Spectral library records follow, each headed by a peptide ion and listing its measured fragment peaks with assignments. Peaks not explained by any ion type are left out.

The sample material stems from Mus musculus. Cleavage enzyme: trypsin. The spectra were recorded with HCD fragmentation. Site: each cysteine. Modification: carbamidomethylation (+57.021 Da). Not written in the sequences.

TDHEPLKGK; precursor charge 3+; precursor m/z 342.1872
102.056; 7 <imm. E>
110.072; 45 <imm. H>
129.103; 100 <y1-H2O>
130.087; 16 <y1-NH3>
147.113; 15 <y1>
186.124; 9 <y2-H2O>
187.108; 6 <y2-NH3>
189.087; 12 <a2>
204.135; 46 <y2>
217.082; 9 <b2>
270.161; 15 <y7^3>
271.687; 10 <y5^2>
308.503; 14 <y8^3>
314.219; 11 <y3-H2O>
315.202; 6 <y3-NH3>
327.203; 11 <y6-H2O^2>
332.230; 23 <y3>
336.131; 8 <b3-H2O>
336.183; 12 <precursor-H2O^3>
339.240; 7 <PLK internal>
354.141; 15 <b3>
382.136; 21 <DHE internal>
404.737; 31 <y7^2>
445.313; 11 <y4>
462.252; 11 <y8^2>
465.173; 12 <b4-H2O>
483.184; 15 <b4>
542.367; 33 <y5>
562.226; 8 <b5-H2O>
580.237; 7 <b5>
653.398; 8 <y6-H2O>
671.409; 9 <y6>
Assignment confidence: 0.99

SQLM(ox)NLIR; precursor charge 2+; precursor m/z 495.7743
101.072; 8 <imm. Q>
158.093; 6 <y1-NH3>
175.119; 67 <y1>
188.103; 6 <a2>
198.088; 7 <b2-H2O>
199.072; 14 <b2-NH3>
216.098; 100 <b2>
288.203; 30 <y2>
329.182; 11 <b3>
401.288; 11 <y3>
515.331; 46 <y4>
598.368; 36 <y5-CH4SO>
662.367; 39 <y5>
711.452; 96 <y6-CH4SO>
775.451; 72 <y6>
886.482; 6 <y7-NH3>
Assignment confidence: 0.99